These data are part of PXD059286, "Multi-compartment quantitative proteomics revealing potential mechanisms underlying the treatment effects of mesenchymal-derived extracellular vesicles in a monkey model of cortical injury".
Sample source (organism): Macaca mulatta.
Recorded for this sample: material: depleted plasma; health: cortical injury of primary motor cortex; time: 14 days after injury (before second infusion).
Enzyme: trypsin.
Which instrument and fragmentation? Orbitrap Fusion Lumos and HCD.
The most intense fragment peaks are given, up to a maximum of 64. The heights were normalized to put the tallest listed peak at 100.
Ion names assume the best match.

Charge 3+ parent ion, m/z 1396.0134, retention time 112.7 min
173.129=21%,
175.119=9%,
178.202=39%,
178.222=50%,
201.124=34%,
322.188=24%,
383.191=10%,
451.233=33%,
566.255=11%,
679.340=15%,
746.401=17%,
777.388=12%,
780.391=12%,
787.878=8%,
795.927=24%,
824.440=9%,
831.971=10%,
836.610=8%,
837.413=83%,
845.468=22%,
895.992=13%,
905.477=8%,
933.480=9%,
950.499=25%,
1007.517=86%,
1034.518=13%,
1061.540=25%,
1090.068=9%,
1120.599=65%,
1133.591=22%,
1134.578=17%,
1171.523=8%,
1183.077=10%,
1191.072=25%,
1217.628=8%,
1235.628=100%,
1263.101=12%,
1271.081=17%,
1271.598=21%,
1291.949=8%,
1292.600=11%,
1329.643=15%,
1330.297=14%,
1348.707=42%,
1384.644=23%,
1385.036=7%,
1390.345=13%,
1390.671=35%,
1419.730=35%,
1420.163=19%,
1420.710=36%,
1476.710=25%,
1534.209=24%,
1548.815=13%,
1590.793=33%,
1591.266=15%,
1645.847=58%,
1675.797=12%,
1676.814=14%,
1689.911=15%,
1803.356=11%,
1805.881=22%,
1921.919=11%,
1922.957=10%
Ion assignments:
mz,ion
175.12,y1 +R
322.19,y2 +F
451.23,y3 +E
566.26,y4 +D
679.34,y5 +L
780.39,y6 +T
837.41,y7 +G
950.50,y8 +I
1007.52,y9 +G
1120.60,y10 +L
1235.63,y11 +D
1348.71,y12 +I
1419.73,y13 +A
1548.82,y14 +E
1645.85,y15 +P
1805.88,y16 +C[Carbamidomethyl]
1476.71,y27++
201.12,b2 +TV
777.39,b8
905.48,b9 +K
1034.52,b10 +E
1133.59,b11 +V
746.40,b14++ +TKE
795.93,b15++ +V
1689.91,b16 +V
845.47,b16++
895.99,b17++ +T
1061.54,b20++ +SED
1090.07,b21++ +G
1191.07,b23++ +SD
1271.08,b24++ +C[Carbamidomethyl]
933.48,y8-NH3
1217.63,b12-NH3
173.13,a2
1390.35,precursor-NH3+++
383.19,internal-IGPD
1390.67,precursor-NH3+++ iso1
Proposed sequence: TVIGPDGHKEVTKEVVTSEDGSDC[Carbamidomethyl]PEAIDLGIGTLDEFR
Assignment confidence: secure
Not ruled out: none
Formula: C178H285N47O67S; Error: +3.0 ppm; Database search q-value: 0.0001; Precursor neutral mass: 4185.018 Da; Order taken from the database: T1-V2, I3-H8, K13-E14, S18-D20, S22-D23